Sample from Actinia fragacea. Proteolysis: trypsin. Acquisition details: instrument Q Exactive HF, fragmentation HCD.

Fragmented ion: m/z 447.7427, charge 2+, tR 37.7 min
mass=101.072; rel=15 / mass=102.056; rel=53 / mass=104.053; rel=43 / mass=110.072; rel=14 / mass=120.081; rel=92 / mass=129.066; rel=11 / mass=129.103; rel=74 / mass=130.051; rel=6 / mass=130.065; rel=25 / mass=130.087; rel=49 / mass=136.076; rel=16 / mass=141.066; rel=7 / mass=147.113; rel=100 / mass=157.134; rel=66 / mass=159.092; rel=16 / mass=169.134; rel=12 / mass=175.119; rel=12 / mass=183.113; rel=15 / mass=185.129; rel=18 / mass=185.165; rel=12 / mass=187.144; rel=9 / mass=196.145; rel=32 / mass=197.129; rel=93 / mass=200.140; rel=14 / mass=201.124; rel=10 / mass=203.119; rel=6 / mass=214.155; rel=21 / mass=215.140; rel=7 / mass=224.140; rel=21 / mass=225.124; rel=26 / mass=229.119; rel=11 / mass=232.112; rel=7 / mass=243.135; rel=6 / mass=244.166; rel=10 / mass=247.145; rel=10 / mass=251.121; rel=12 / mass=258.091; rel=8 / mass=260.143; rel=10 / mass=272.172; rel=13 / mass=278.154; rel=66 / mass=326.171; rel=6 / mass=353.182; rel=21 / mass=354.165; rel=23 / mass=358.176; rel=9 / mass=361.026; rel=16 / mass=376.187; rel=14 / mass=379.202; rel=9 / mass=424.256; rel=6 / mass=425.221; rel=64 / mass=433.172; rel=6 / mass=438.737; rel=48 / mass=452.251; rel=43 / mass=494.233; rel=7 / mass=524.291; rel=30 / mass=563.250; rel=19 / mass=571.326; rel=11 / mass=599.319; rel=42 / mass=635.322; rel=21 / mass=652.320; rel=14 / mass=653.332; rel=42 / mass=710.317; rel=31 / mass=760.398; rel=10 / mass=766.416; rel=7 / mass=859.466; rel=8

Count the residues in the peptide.
It has 7 residues.

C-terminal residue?
That is lysine (K).

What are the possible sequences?
QLEVFMK
Confidence: confident

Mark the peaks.
a1+	101.072
imm. E	102.056
imm. M	104.053
imm. F	120.081
y1-H2O+	129.103
y1-NH3+	130.087
y1+	147.113
EV-CO internal	201.124
a2+	214.155
LE-CO internal	215.140
b2-H2O+	224.140
b2-NH3+	225.124
EV internal	229.119
LE internal	243.135
VF internal	247.145
y2-H2O+	260.143
y2+	278.154
b3-H2O+	353.182
b3-NH3+	354.165
EVF-H2O internal	358.176
EVF internal	376.187
y3+	425.221
precursor-H2O++	438.737
b4-H2O+	452.251
y4+	524.291
b5-H2O+	599.319
y5-H2O+	635.322
y5+	653.332
y6+	766.416

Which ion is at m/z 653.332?
Ion y5+ is the peak at m/z 653.332: the last 5 residues (EVFMK), charge 1+.

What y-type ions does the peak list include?
y1, y2, y3, y4, y5 and y6.

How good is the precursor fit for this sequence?
Error +3.1 ppm vs. calculated m/z 447.7413.